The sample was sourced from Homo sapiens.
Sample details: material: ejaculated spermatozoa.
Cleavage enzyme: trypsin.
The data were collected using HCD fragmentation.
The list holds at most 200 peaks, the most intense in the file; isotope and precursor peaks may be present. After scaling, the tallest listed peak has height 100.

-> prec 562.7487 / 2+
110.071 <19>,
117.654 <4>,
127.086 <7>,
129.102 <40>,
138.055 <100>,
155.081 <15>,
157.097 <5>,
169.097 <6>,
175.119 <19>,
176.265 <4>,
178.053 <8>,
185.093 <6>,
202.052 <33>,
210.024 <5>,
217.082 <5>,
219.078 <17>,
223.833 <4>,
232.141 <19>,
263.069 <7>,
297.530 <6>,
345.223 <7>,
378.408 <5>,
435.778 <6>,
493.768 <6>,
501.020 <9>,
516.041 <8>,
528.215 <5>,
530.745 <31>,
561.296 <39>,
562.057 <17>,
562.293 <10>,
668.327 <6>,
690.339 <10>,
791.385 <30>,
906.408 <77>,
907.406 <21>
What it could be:
1. AM[Oxidation]DTESELGR (prob. 0.99)
Modified residues: oxidation on M2 | Chemical formula: C43H73N13O20S | Error: +1.1 ppm | Matched intensity: 40% | Bond coverage: 6 of 9 | Protein match: Testis-specific gene 10 protein (TSGA10, Q9BZW7) | Protein positions: 186-195 | Species: Homo sapiens | Observed mass: 1123.483 Da | Stretches of unproven order: A1-M2, E5-E7
Marked peaks: 155.081 b2-CH4SO, 175.119 y1, 219.078 b2, 232.141 y2, 345.223 y3, 530.745 parent-CH4SO^2+, 690.339 y6, 791.385 y7, 906.408 y8, 907.406 y8 13C